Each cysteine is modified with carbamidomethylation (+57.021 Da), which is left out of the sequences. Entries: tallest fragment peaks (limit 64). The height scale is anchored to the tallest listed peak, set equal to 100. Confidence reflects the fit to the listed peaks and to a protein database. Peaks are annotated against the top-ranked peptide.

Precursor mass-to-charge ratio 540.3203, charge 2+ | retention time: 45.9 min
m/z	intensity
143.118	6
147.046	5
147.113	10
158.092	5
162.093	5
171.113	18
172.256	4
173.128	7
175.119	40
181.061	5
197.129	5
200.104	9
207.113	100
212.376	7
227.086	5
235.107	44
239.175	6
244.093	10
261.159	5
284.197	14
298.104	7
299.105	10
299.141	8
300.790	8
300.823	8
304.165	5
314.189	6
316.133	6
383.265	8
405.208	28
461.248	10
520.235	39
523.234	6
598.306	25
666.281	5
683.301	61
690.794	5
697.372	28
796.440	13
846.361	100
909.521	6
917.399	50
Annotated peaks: {"y1+": 175.119, "y5+": 461.248, "y6+": 598.306, "y7+": 697.372, "y8+": 796.440, "y9+": 909.521, "b2+": 171.113, "b3+": 284.197, "b4+": 383.265, "y1-NH3+": 158.092, "a2+": 143.118, "int GAA": 200.104}
Candidates, best first:
  VALVVHSGAAR, confident, 99%
Monoisotopic mass: 1078.6247 Da; Precursor mass error: +1.2 ppm; Explained intensity: 24%; Neutral mass: 1078.626 Da; Residues whose order the peaks leave open: V1-A2, S7-A10

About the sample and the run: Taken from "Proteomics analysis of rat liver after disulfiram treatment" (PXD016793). Sample source (organism): Rattus norvegicus. Conditions of this sample: strain: Sprague-Dawley; material: liver; treatment: none (standard diet alone); dose: 0 mg/kg body weight; medium: standard diet; time: 12 weeks. Proteolysis: trypsin. Mass spectrometer Q Exactive, fragmentation HCD.